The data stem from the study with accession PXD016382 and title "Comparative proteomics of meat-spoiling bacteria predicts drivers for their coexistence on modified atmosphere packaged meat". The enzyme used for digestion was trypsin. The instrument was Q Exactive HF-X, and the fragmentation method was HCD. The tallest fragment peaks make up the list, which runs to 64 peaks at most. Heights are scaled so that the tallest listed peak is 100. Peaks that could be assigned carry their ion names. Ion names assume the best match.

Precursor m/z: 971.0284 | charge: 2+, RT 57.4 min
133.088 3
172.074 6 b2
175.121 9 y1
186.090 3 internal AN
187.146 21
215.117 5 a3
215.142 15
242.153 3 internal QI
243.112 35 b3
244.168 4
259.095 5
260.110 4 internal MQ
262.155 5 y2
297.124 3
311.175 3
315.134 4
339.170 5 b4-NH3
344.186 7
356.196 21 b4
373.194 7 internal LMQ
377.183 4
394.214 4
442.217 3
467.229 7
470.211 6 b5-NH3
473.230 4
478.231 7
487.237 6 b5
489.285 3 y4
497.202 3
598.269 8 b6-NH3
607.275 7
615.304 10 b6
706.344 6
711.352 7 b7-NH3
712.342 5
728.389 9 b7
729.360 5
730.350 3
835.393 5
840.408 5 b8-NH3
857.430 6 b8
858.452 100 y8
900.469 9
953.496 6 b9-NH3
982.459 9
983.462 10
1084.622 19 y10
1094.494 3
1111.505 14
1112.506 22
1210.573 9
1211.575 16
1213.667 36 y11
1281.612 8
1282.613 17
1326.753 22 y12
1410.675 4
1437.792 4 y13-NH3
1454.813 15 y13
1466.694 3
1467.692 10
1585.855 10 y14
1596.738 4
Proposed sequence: NGALMQIELLPNSANISR
Confidence: almost certain, 99%
Molecular formula: C82H141N25O27S
Precursor mass error: +14.1 ppm
Cleavages seen: 11 of 17
Stretches of unproven order: N1-G2, P11-A14, N15-I16
Likely also present: TLEEGQAVEFEVETSDR/2 at m/z 969.96, with 215.142 (b2), 344.186 (b3), 377.183 (y3), 473.230 (b4), 478.231 (y4), 607.275 (y5), 706.344 (y6), 835.393 (y7), 982.459 (y8), 1111.505 (y9), 1210.573 (y10), 1281.612 (y11), 1466.694 (y13)